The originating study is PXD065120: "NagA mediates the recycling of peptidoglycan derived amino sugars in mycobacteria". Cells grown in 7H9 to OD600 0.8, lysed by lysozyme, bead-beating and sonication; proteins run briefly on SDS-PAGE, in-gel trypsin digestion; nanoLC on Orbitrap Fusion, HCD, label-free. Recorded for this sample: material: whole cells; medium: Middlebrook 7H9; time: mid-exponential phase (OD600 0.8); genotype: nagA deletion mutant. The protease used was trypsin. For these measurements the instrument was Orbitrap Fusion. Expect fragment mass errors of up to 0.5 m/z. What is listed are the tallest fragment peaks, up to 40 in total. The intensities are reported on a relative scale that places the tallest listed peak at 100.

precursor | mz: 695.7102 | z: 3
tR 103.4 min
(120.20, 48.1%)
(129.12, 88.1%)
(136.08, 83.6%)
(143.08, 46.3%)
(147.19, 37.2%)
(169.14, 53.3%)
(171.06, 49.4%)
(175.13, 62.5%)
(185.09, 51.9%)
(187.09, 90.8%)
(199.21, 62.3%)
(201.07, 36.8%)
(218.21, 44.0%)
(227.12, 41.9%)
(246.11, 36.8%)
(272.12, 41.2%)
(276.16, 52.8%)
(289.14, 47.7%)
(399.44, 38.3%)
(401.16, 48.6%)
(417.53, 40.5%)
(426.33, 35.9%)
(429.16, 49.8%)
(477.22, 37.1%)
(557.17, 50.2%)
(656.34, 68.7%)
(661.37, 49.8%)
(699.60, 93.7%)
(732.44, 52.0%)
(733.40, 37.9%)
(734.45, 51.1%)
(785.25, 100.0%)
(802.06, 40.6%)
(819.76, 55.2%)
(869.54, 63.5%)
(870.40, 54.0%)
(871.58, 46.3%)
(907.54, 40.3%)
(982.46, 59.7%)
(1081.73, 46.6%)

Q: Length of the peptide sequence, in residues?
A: It has 22 residues.

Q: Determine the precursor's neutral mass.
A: 2084.109 Da, i.e. (m/z − 1.00728) × 3.

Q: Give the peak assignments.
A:
y(1): 147.19
y(2): 218.21
y(3): 289.14
y(5): 477.22
y(7): 661.37
y(8): 732.44
y(9): 869.54
y(10): 982.46
y(11): 1081.73
y(14)^2: 656.34
y(15)^2: 699.60
b(2): 187.09
y(1)-H2O: 129.12
a(3): 272.12
imm. F: 120.20

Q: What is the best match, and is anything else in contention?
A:
1. EGIFAGISTGAVLHAALGMAAK (0.99)

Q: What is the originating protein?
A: O-phosphoserine sulfhydrylase (cysM, A0R1X2), residues 258 to 279.

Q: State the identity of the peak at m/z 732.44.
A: Peak at m/z 732.44, assigned y(8): the last 8 residues (AALGMAAK), charge 1+.

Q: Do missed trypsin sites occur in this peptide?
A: Missed sites: 0.